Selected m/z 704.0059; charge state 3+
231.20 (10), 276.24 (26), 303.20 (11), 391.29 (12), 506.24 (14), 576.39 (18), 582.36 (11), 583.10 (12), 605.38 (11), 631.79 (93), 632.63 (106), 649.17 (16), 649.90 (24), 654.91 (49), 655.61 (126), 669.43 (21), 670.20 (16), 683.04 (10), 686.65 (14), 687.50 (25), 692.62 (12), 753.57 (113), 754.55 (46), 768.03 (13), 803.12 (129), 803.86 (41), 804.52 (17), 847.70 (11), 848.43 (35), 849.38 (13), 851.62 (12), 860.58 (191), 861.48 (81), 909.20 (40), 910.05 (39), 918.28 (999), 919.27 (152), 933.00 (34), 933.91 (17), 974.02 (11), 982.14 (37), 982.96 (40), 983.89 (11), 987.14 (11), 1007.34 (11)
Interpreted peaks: b2 at 276.24, y12 2+ at 631.79, b18 3+ at 655.61, y14 2+ at 753.57, y15 2+ at 803.12, b7 at 848.43, b7 isotope at 849.38, y16 2+ at 860.58, y17-H2O 2+ at 909.20, y17 2+ at 918.28, b17 2+ at 933.00, y18 2+ at 982.14
Candidates:
  FKDDVNEVRNGMECGIGVK (prob. 99%)
Theoretical neutral mass: 2108.9983 Da
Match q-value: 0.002
Neutral mass: 2108.996 Da
Residues whose order the peaks leave open: N6-E7, V8-G17

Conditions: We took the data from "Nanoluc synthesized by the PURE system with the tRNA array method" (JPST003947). The sample: material: in vitro translated Nanoluc protein. The digesting enzyme was trypsin. Recorded with CID fragmentation (instrument: LTQ Orbitrap Velos). Low-resolution MS/MS; allow 0.5 m/z on fragment masses.